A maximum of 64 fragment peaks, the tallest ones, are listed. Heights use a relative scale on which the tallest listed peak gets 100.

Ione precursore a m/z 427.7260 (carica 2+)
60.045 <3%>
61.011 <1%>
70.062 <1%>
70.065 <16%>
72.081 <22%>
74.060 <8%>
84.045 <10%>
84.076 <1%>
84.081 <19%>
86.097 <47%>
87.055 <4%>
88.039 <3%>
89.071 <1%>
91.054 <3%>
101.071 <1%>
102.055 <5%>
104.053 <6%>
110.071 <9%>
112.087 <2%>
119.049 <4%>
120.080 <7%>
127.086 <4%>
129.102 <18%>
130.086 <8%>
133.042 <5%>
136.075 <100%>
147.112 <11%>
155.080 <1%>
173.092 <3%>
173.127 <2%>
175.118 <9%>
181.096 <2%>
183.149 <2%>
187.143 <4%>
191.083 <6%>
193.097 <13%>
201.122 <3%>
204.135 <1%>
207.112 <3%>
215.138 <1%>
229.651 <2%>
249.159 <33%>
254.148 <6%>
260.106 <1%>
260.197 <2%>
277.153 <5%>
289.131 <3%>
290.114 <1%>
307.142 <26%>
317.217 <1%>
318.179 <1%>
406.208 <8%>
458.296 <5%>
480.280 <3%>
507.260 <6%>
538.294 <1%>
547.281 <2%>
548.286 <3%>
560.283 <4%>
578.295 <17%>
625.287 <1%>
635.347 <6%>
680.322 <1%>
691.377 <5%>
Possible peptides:
1. YLATVC(cam)K, very high
Intensity explained: 69%
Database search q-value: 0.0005
Species: Mytilus edulis
Observed mass: 853.437 Da
Order not fixed by the main ion series: none
Marked peaks:
- 147.11: y1 +K
- 307.14: y2 +C(cam)
- 406.21: y3 +V
- 507.26: y4 +T
- 578.30: y5 +A
- 691.38: y6 +L
- 277.15: b2 +YL
- 129.10: y1-H2O
- 130.09: y1-NH3
- 289.13: y2-H2O
- 290.11: y2-NH3
- 560.28: y5-H2O
- 249.16: a2
- 155.08: int AT-H2O
- 173.09: int AT
- 173.13: int TV-CO
- 201.12: int TV
- 260.11: int VC(cam)
- 72.08: imm. V
- 74.06: imm. T
- 84.08: imm. K-NH3
- 86.10: imm. L/I
- 133.04: imm. C(cam)
- 136.08: imm. Y

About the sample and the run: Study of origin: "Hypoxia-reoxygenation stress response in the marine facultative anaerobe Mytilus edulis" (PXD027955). Source organism: Mytilus edulis. Sample details: material: digestive gland mitochondria; extract: phosphoprotein enrichment; treatment: normoxic control. Proteins were subjected to digestion with trypsin. The peptides were measured on Q Exactive.